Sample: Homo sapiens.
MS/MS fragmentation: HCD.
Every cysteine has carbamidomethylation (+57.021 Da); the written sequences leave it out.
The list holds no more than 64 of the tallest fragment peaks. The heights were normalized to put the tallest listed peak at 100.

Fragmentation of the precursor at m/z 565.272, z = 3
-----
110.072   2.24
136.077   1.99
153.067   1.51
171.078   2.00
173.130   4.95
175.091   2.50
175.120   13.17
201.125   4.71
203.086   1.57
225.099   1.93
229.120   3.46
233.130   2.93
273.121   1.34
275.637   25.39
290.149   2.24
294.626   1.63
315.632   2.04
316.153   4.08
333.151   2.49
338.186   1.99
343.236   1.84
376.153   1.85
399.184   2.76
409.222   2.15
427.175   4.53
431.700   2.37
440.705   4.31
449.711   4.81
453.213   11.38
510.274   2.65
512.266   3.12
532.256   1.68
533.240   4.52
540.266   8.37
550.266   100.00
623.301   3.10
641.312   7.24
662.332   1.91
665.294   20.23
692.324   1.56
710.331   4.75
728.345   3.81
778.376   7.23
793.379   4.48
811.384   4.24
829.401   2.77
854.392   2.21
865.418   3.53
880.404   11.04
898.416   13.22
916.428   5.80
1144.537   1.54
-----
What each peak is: {"175.120": "y1 +R", "290.149": "y2 +D", "453.213": "y3 +Y", "550.266": "y4 +P", "275.637": "y4++", "665.294": "y5 +D", "333.151": "y5++", "778.376": "y6 +L", "865.418": "y7 +S", "203.086": "b2 +MA", "427.175": "b4 +SH", "540.266": "b5 +L", "641.312": "b6 +T", "728.345": "b7 +S", "829.401": "b8 +T", "916.428": "b9 +S", "1144.537": "b11 +LD", "273.121": "y2-NH3", "532.256": "y4-H2O", "533.240": "y4-NH3", "623.301": "b6-H2O", "710.331": "b7-H2O", "811.384": "b8-H2O", "898.416": "b9-H2O", "449.711": "b9-H2O++", "175.091": "a2", "399.184": "a4", "512.266": "a5", "173.130": "SL-CO internal", "201.125": "SL internal", "225.099": "SH internal", "229.120": "LD internal", "316.153": "SLD internal", "338.186": "SHL internal", "376.153": "DPY internal", "409.222": "ASHL internal", "110.072": "imm(H)", "136.077": "imm(Y)"}
ID: MASHLTSTSLDPYDR, 0.99
Mods: none
Molecular formula: C71H112N20O26S
Bonds covered: 12 of 14
Precursor neutral mass: 1692.794 Da
Order taken from the database: M1-A2, S3-H4